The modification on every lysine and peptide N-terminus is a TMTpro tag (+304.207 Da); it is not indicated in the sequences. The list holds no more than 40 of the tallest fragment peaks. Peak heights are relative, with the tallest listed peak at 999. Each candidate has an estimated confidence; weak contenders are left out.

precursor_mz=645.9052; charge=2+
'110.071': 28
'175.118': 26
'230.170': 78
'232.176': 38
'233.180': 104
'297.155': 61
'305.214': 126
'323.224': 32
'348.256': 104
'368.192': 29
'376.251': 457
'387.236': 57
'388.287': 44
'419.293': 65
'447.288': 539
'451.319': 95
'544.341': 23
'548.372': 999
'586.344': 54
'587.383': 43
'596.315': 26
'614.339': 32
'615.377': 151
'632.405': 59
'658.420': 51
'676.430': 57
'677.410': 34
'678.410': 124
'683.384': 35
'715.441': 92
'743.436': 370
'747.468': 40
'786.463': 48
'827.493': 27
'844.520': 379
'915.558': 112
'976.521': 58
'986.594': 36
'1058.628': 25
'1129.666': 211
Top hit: AAPAQPK
Match confidence: firm
Modifications: only the fixed ones | Intensity explained: 77% | Bond coverage: 6 of 6 | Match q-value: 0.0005 | Source protein: RNA helicase aquarius (Aqr, Q8CFQ3)
Identified fragments: y2 (548.372); b2 (447.288); b1 (376.251); y5 (844.520); b5 (743.436); b4 (615.377); intact tag (305.214); y6 (915.558); a1 (348.256); y1 (451.319); a5 (715.441); a2 (419.293); int. PAQ (297.155); y3 (676.430); y3-H2O (658.420); a4 (587.383); y4 (747.468); int. APAQ (368.192); y5-NH3 (827.493); b3 (544.341)

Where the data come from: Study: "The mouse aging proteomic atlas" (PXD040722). Sample source (organism): Mus musculus. Conditions of this sample: strain: C57BL/6J; genotype: wild type; mixed in run: ages 6, 15, 24 and 30 months. The protease here was trypsin. The experiment used Orbitrap Fusion Lumos as its mass spectrometer.